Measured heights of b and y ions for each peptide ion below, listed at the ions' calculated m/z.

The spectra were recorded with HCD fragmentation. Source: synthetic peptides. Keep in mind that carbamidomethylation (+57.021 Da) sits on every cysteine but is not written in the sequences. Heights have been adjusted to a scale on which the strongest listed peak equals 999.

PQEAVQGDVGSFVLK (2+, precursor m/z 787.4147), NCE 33
147.11 348 y1
226.12 999 b2
260.20 267 y2
355.16 627 b3
359.27 128 y3
426.20 703 b4
506.33 106 y4
525.27 258 b5
593.37 103 y5
650.39 237 y6
653.33 104 b6
749.46 243 y7
825.37 148 b8
864.48 67 y8
921.50 550 y9
924.44 50 b9
1049.56 442 y10
1068.50 57 b11
1148.63 298 y11
1215.56 54 b12
1219.67 308 y12
1348.71 326 y13

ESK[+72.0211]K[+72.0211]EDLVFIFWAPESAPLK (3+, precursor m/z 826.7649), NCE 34
147.11 74 y1
260.20 65 y2
357.25 559 y3
371.21 96 y7++
417.20 44 b3
428.29 59 y4
515.32 168 y5
537.27 70 b8++
610.81 54 b9++
617.31 86 b4
644.36 68 y6
741.41 999 y7
812.45 601 y8
861.38 162 b6
974.47 224 b7
998.53 483 y9
1073.54 380 b8
1145.60 296 y10
1220.60 178 b9
1258.68 91 y11
1405.75 82 y12

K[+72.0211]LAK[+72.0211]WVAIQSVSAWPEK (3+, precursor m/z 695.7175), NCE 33
147.11 213 y1
187.11 42 y3++
276.16 50 y2
314.21 112 b2
373.21 999 y3
385.24 186 b3
386.22 75 b5++
435.76 168 b6++
471.28 101 b7++
559.29 254 y4
585.36 328 b4
630.32 84 y5
717.36 365 y6
771.44 362 b5
816.43 154 y7
870.51 286 b6
903.46 361 y8
941.55 480 b7
1031.52 225 y9
1054.63 85 b8
1144.60 70 y10
1215.64 53 y11

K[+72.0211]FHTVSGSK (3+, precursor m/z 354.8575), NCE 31
117.58 1 y2++
146.09 8 y3++
147.11 343 y1
189.60 77 y4++
234.14 234 y2
243.13 163 b3++
289.66 29 y6++
291.17 262 y3
293.65 218 b4++
343.19 67 b5++
348.19 71 b2
358.19 242 y7++
378.20 999 y4
386.70 49 b6++
415.21 45 b7++
431.72 224 y8++
458.73 25 b8++
477.27 224 y5
485.25 423 b3
578.31 244 y6
586.30 230 b4
685.37 33 b5
715.37 23 y7
772.40 15 b6
829.42 38 b7
862.44 8 y8

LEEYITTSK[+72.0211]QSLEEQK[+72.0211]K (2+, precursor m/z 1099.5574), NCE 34
147.11 153 y1
243.13 999 b2
347.23 405 y2
372.18 855 b3
475.29 171 y3
535.24 388 b4
604.33 360 y4
733.37 261 y5
733.37 261 b12++
846.46 190 y6
933.49 385 y7
1061.55 192 y8
1261.66 270 y9
1348.70 411 y10
1449.74 319 y11
1550.79 530 y12

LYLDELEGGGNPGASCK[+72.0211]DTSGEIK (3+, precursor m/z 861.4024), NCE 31
147.11 999 y1
260.20 513 y2
277.15 699 b2
389.24 18 y3
390.24 58 b3
446.26 219 y4
505.27 96 b4
533.29 430 y5
634.31 752 b5
747.39 475 b6
749.37 850 y7
796.86 111 y15++
876.43 194 b7
933.46 129 b8
949.48 771 y8
990.48 48 b9
1109.51 10 y9
1161.54 424 b11
1162.01 18 b22++
1235.06 46 y23++
1315.62 25 b13
1324.60 203 y12
1421.66 21 y13
1473.69 6 b15
1592.72 34 y15
1706.77 17 y17

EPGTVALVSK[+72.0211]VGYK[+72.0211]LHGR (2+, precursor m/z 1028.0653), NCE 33
175.12 357 y1
227.10 20 b2
232.14 306 y2
369.20 330 y3
385.17 91 b4
482.28 207 y4
484.24 128 b5
555.28 154 b6
644.85 26 y10++
668.36 157 b7
682.40 159 y5
767.43 77 b8
845.46 124 y6
902.48 743 y7
1001.55 479 y8
1054.58 34 b10
1153.65 40 b11
1201.67 240 y9
1210.67 44 b12
1288.70 999 y10
1387.77 590 y11
1500.85 275 y12
1571.89 317 y13
1670.96 54 y14